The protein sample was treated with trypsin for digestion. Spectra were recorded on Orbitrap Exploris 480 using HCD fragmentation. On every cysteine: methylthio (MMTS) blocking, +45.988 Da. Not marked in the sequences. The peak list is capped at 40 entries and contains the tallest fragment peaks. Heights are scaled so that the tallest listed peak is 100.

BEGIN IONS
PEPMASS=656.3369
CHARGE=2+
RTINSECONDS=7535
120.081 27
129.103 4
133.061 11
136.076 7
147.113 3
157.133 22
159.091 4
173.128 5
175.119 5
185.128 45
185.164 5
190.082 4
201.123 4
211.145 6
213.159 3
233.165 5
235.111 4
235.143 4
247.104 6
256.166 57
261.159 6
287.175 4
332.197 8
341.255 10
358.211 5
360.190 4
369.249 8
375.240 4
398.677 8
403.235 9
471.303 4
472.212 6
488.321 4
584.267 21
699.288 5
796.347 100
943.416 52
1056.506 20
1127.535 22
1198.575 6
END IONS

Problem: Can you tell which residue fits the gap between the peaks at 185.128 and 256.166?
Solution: They sit 71.038 apart, and that matches alanine (A) (residue mass 71.037).

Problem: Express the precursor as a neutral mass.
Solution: The neutral mass is 1310.659 Da, from (m/z − 1.00728) × 2.

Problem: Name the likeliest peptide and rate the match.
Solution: LAALFPDLFCR
Confidence: 0.99
Other possibilities: none close

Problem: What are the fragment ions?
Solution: 120.081 Imm-F, 157.133 a2, 175.119 y1, 185.128 b2, 233.165 internal-LF-CO, 256.166 b3, 261.159 internal-LF, 332.197 internal-ALF, 341.255 a4, 358.211 internal-LFP, 369.249 b4, 398.677 y6++, 403.235 internal-AALF, 472.212 y7++, 584.267 y4, 796.347 y6, 943.416 y7, 1056.506 y8, 1127.535 y9, 1198.575 y10

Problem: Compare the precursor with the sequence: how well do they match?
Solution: The calculated m/z is 656.3330, so the error is +5.9 ppm.

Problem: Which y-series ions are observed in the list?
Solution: y1, y4, y6, y7, y8, y9 and y10.

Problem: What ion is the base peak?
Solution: It is y6 at m/z 796.347: the last 6 residues (PDLFCR), charge 1+.